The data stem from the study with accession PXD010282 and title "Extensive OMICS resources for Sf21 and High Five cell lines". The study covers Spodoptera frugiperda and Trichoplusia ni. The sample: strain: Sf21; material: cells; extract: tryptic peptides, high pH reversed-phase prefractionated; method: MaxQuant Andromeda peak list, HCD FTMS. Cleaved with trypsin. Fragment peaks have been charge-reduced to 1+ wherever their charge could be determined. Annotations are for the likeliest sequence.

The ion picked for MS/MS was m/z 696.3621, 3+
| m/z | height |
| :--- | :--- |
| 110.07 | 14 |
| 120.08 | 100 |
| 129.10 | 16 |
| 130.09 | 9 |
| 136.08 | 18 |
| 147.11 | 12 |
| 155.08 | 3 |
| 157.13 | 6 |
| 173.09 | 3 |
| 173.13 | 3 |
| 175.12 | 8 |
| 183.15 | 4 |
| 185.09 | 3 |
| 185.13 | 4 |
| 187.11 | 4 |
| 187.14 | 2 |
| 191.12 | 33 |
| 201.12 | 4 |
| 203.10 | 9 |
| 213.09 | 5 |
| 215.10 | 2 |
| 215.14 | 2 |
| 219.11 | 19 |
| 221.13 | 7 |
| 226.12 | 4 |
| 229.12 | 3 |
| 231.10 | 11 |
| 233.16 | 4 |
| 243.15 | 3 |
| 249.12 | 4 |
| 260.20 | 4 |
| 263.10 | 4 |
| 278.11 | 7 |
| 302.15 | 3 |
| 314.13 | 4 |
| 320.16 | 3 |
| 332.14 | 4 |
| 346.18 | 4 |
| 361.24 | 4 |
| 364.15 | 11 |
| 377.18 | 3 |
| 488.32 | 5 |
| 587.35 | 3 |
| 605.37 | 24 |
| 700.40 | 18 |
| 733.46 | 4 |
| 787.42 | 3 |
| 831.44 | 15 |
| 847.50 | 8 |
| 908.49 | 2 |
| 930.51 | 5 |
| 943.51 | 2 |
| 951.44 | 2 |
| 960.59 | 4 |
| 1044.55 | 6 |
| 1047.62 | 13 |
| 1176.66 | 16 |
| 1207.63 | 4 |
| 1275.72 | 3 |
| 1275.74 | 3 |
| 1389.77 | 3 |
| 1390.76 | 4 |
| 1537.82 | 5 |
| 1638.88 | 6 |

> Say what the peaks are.
imm F 120.08, y1-H2O 129.10, y1-NH3 130.09, y1 147.11, int(AT-H2O) 155.08, int(AT) 173.09, int(SL-CO) 173.13, int(DV-CO) 187.11, int(TL-CO) 187.14, a2 191.12, int(SL) 201.12, int(TE-CO) 203.10, int(TE-H2O) 213.09, int(DV) 215.10, int(TL) 215.14, b2 219.11, int(TF-CO) 221.13, int(VE) 229.12, int(TE) 231.10, int(TF) 249.12, y2 260.20, int(FD) 263.10, b3-H2O 302.15, int(TET-H2O) 314.13, b3 320.16, int(TET) 332.14, int(PFT) 346.18, y3 361.24, int(TFD) 364.15, y5-H2O 587.35, y5 605.37, y6 733.46, y7 847.50, y8 960.59, y9 1047.62, y10 1176.66, y11 1275.74, y12 1390.76, y13 1537.82, y14 1638.88

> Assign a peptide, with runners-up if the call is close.
FATETFDVESLNKPFTLK
ID confidence: 0.99

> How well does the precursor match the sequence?
The error is +1.1 ppm relative to the theoretical m/z of 696.3614.

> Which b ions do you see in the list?
b2 and b3.